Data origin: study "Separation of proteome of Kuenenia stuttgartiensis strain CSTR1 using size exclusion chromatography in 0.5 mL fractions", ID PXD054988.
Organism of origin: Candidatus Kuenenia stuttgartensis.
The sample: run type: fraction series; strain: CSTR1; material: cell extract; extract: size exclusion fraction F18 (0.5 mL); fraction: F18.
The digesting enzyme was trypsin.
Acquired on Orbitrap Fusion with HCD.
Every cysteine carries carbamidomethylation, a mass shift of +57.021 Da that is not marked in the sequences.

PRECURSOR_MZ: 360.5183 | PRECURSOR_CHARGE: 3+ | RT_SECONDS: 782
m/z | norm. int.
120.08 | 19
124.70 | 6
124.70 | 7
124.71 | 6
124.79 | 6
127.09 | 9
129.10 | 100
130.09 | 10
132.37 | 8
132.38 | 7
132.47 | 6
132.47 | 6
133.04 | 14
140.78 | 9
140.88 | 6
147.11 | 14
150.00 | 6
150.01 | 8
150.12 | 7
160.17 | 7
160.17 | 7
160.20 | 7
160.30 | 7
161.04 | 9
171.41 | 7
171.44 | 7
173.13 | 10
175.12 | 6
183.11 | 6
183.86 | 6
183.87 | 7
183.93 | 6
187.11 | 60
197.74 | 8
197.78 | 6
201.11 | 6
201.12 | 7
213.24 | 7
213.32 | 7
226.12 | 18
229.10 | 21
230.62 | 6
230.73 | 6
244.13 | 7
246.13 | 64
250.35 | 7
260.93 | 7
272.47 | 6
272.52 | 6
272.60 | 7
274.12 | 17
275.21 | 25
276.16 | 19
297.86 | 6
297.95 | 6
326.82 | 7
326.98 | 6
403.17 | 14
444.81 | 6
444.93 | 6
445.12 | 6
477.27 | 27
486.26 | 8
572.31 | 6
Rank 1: CIESISDKK [98%]
Chemical formula: C44H78N12O17S
Calculated monoisotopic mass: 1078.5329 Da
Precursor mass error: +0.2 ppm
Explained intensity: 46%
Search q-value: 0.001
Measured neutral mass: 1078.533 Da
Order not fixed by the main ion series: C1-I2, S4-I5, S6-D7
Peak identities: y1-H2O+ 129.10, a2+ 246.13, y3-NH3++ 187.11, y4+ 477.27, y2+ 275.21, b2+ 274.12, y1+ 147.11, a1+ 133.04, b3+ 403.17, y1-NH3+ 130.09, y4-NH3++ 230.62